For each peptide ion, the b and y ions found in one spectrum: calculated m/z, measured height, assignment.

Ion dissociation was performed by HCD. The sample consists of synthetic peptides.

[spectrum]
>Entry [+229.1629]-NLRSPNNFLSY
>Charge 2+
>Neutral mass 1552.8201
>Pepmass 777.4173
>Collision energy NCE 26
|| peak_mz || Int. || ion ||
|| 182.081 || 5 || y1 ||
|| 269.113 || 15 || y2 ||
|| 344.213 || 5 || b1 ||
|| 382.197 || 2 || y3 ||
|| 456.267 || 3 || b6²⁺ ||
|| 457.297 || 4 || b2 ||
|| 513.288 || 12 || b7²⁺ ||
|| 586.822 || 56 || b8²⁺ ||
|| 613.398 || 4 || b3 ||
|| 643.364 || 100 || b9²⁺ ||
|| 686.880 || 63 || b10²⁺ ||
|| 700.430 || 4 || b4 ||
|| 854.404 || 3 || y7 ||
|| 911.526 || 3 || b6 ||
|| 941.436 || 2 || y8 ||
|| 1025.569 || 7 || b7 ||
|| 1097.537 || 2 || y9 ||
|| 1172.637 || 11 || b8 ||
|| 1210.621 || 4 || y10 ||
|| 1285.721 || 10 || b9 ||

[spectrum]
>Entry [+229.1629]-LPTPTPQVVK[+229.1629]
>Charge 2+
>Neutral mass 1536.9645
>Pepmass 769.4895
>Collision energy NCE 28
|| peak_mz || Int. || ion ||
|| 343.254 || 100 || b1 ||
|| 376.276 || 32 || y1 ||
|| 400.266 || 24 || y5²⁺ ||
|| 440.307 || 6 || b2 ||
|| 450.789 || 2 || y6²⁺ ||
|| 475.344 || 23 || y2 ||
|| 499.316 || 7 || y7²⁺ ||
|| 541.355 || 20 || b3 ||
|| 549.840 || 3 || y8²⁺ ||
|| 574.413 || 14 || y3 ||
|| 598.366 || 11 || y9²⁺ ||
|| 702.471 || 3 || y4 ||
|| 739.455 || 14 || b5 ||
|| 799.524 || 60 || y5 ||
|| 900.572 || 6 || y6 ||
|| 964.567 || 4 || b7 ||
|| 997.624 || 42 || y7 ||
|| 1063.635 || 5 || b8 ||
|| 1098.672 || 6 || y8 ||
|| 1162.703 || 5 || b9 ||
|| 1195.725 || 77 || y9 ||

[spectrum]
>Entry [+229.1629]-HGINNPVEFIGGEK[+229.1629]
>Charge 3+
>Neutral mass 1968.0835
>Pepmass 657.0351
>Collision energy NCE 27
|| peak_mz || Int. || ion ||
|| 366.726 || 2 || y5²⁺ ||
|| 367.229 || 3 || b1 ||
|| 376.276 || 10 || y1 ||
|| 383.214 || 31 || b5²⁺ ||
|| 431.740 || 28 || b6²⁺ ||
|| 440.260 || 1 || y6²⁺ ||
|| 481.274 || 22 || b7²⁺ ||
|| 505.318 || 5 || y2 ||
|| 545.796 || 91 || b8²⁺ ||
|| 562.340 || 20 || y3 ||
|| 602.842 || 2 || y9²⁺ ||
|| 619.361 || 100 || y4 ||
|| 651.378 || 9 || b4 ||
|| 675.872 || 2 || b10²⁺ ||
|| 704.383 || 3 || b11²⁺ ||
|| 732.445 || 15 || y5 ||
|| 765.421 || 16 || b5 ||
|| 879.514 || 9 || y6 ||
|| 961.542 || 3 || b7 ||
|| 1008.556 || 9 || y7 ||
|| 1090.584 || 3 || b8 ||
|| 1237.653 || 2 || b9 ||

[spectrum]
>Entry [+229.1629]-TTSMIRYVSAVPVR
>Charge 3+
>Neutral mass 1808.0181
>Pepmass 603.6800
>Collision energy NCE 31
|| peak_mz || Int. || ion ||
|| 175.119 || 93 || y1 ||
|| 331.218 || 8 || b1 ||
|| 371.240 || 17 || y3 ||
|| 432.266 || 3 || b2 ||
|| 460.265 || 49 || b6²⁺ ||
|| 470.309 || 7 || y4 ||
|| 519.298 || 12 || b3 ||
|| 523.809 || 3 || y9²⁺ ||
|| 541.346 || 12 || y5 ||
|| 541.797 || 6 || b7²⁺ ||
|| 580.351 || 4 || y10²⁺ ||
|| 591.331 || 6 || b8²⁺ ||
|| 628.378 || 45 || y6 ||
|| 634.847 || 8 || b9²⁺ ||
|| 645.871 || 3 || y11²⁺ ||
|| 650.338 || 32 || b4 ||
|| 670.366 || 50 || b10²⁺ ||
|| 689.387 || 4 || y12²⁺ ||
|| 719.900 || 100 || b11²⁺ ||
|| 727.446 || 16 || y7 ||
|| 739.911 || 10 || y13²⁺ ||
|| 763.422 || 7 || b5 ||
|| 768.426 || 22 || b12²⁺ ||
|| 817.961 || 46 || b13²⁺ ||
|| 890.509 || 21 || y8 ||

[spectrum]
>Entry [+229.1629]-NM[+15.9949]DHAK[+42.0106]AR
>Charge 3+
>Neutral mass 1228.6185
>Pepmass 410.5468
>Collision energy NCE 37
|| peak_mz || Int. || ion ||
|| 175.119 || 18 || y1 ||
|| 246.156 || 11 || y2 ||
|| 312.682 || 24 || y5²⁺ ||
|| 344.213 || 21 || b1 ||
|| 370.196 || 4 || y6²⁺ ||
|| 372.171 || 6 || b4²⁺ ||
|| 416.262 || 44 || y3 ||
|| 487.299 || 100 || y4 ||
|| 491.249 || 5 || b2 ||
|| 606.275 || 9 || b3 ||
|| 624.358 || 12 || y5 ||

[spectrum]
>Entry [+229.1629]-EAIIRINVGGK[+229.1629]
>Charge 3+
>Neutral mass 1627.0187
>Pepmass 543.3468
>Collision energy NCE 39
|| peak_mz || Int. || ion ||
|| 295.197 || 1 || y4²⁺ ||
|| 359.213 || 25 || b1 ||
|| 376.276 || 14 || y1 ||
|| 406.763 || 29 || b5²⁺ ||
|| 430.250 || 24 || b2 ||
|| 433.297 || 26 || y2 ||
|| 463.305 || 2 || b6²⁺ ||
|| 486.811 || 4 || y7²⁺ ||
|| 490.319 || 100 || y3 ||
|| 520.327 || 14 || b7²⁺ ||
|| 569.861 || 3 || b8²⁺ ||
|| 589.387 || 27 || y4 ||
|| 598.372 || 4 || b9²⁺ ||
|| 599.895 || 9 || y9²⁺ ||
|| 626.882 || 6 || b10²⁺ ||
|| 635.414 || 47 || y10²⁺ ||
|| 656.418 || 20 || b4 ||
|| 703.430 || 25 || y5 ||
|| 816.514 || 15 || y6 ||

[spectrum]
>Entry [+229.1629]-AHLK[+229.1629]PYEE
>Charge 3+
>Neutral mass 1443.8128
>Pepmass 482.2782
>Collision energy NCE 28
|| peak_mz || Int. || ion ||
|| 148.060 || 2 || y1 ||
|| 219.637 || 2 || b2²⁺ ||
|| 277.103 || 2 || y2 ||
|| 301.207 || 1 || b1 ||
|| 438.266 || 8 || b2 ||
|| 440.166 || 2 || y3 ||
|| 454.808 || 100 || b4²⁺ ||
|| 503.334 || 1 || b5²⁺ ||
|| 537.219 || 16 || y4 ||
|| 551.350 || 2 || b3 ||
|| 584.866 || 6 || b6²⁺ ||
|| 649.387 || 6 || b7²⁺ ||
|| 894.477 || 1 || y5 ||

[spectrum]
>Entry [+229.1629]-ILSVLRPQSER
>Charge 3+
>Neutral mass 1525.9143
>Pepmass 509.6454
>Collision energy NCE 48
|| peak_mz || Int. || ion ||
|| 175.119 || 100 || y1 ||
|| 304.162 || 7 || y2 ||
|| 308.656 || 6 || y5²⁺ ||
|| 343.254 || 69 || b1 ||
|| 386.707 || 2 || y6²⁺ ||
|| 391.194 || 16 || y3 ||
|| 456.338 || 53 || b2 ||
|| 492.783 || 1 || y8²⁺ ||
|| 504.842 || 2 || b7²⁺ ||
|| 519.252 || 12 || y4 ||
|| 536.299 || 4 || y9²⁺ ||
|| 543.370 || 90 || b3 ||
|| 568.871 || 3 || b8²⁺ ||
|| 592.841 || 8 || y10²⁺ ||
|| 616.305 || 76 || y5 ||
|| 642.439 || 23 || b4 ||
|| 676.909 || 2 || b10²⁺ ||
|| 755.523 || 6 || b5 ||

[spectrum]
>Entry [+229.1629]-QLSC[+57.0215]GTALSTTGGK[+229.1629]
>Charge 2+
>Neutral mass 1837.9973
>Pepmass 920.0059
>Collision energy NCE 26
|| peak_mz || Int. || ion ||
|| 358.229 || 100 || b1 ||
|| 376.276 || 34 || y1 ||
|| 433.297 || 17 || y2 ||
|| 471.313 || 78 || b2 ||
|| 490.319 || 49 || y3 ||
|| 558.345 || 47 || b3 ||
|| 591.366 || 36 || y4 ||
|| 692.414 || 37 || y5 ||
|| 718.376 || 34 || b4 ||
|| 775.397 || 18 || b5 ||
|| 779.446 || 87 || y6 ||
|| 876.445 || 45 || b6 ||
|| 892.530 || 49 || y7 ||
|| 947.482 || 51 || b7 ||
|| 963.567 || 43 || y8 ||
|| 1060.566 || 65 || b8 ||
|| 1064.615 || 15 || y9 ||
|| 1121.636 || 41 || y10 ||
|| 1147.598 || 27 || b9 ||
|| 1248.646 || 12 || b10 ||
|| 1281.667 || 40 || y11 ||
|| 1349.693 || 16 || b11 ||
|| 1368.699 || 78 || y12 ||
|| 1406.715 || 7 || b12 ||
|| 1463.736 || 13 || b13 ||
|| 1481.783 || 66 || y13 ||

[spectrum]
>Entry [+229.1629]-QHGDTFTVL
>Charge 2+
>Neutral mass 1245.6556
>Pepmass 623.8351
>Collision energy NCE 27
|| peak_mz || Int. || ion ||
|| 231.170 || 12 || y2 ||
|| 332.218 || 2 || y3 ||
|| 334.172 || 2 || b4²⁺ ||
|| 384.696 || 14 || b5²⁺ ||
|| 458.230 || 26 || b6²⁺ ||
|| 508.754 || 100 || b7²⁺ ||
|| 558.288 || 26 || b8²⁺ ||
|| 667.336 || 5 || b4 ||
|| 768.384 || 5 || b5 ||
|| 915.452 || 10 || b6 ||
|| 1016.500 || 7 || b7 ||

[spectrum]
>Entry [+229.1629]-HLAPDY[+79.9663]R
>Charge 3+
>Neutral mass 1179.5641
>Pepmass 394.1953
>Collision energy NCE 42
|| peak_mz || Int. || ion ||
|| 175.119 || 15 || y1 ||
|| 184.118 || 12 || b1²⁺ ||
|| 315.618 || 4 || y4²⁺ ||
|| 367.229 || 100 || b1 ||
|| 418.149 || 58 || y2 ||
|| 480.313 || 8 || b2 ||
|| 533.176 || 17 || y3 ||
|| 630.228 || 11 || y4 ||